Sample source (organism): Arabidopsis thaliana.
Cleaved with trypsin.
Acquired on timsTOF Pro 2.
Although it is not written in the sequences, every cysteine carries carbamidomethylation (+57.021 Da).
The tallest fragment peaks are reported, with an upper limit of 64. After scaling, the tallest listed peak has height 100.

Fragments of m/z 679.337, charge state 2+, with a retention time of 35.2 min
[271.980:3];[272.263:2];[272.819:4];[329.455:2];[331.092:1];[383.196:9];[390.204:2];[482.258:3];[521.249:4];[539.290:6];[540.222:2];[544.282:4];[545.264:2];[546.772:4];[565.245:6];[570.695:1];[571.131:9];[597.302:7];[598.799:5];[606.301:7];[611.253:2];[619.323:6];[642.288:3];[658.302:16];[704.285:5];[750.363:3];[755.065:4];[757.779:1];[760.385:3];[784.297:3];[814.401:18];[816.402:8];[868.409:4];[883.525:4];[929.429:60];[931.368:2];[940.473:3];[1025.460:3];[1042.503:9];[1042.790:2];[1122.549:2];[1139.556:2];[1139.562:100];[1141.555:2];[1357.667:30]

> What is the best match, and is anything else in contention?
1. FAPLDGVHMSQR: near certain, 99%

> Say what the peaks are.
y3 390.204, y4 521.249, y5 658.302, y7 814.401, y8 929.429, y9 1042.503, y10 1139.562, b5 544.282, y10-NH3 1122.549, y11-NH3²⁺ 597.302, parent 1357.667, int PLDGV 482.258, int PLDGVH 619.323

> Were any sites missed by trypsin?
No missed cleavages.

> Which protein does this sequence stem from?
Replication factor C subunit 5 (RFC5, Q9CAQ8), residues 194 to 205 (shared; other genes: 1).

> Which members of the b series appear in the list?
b5.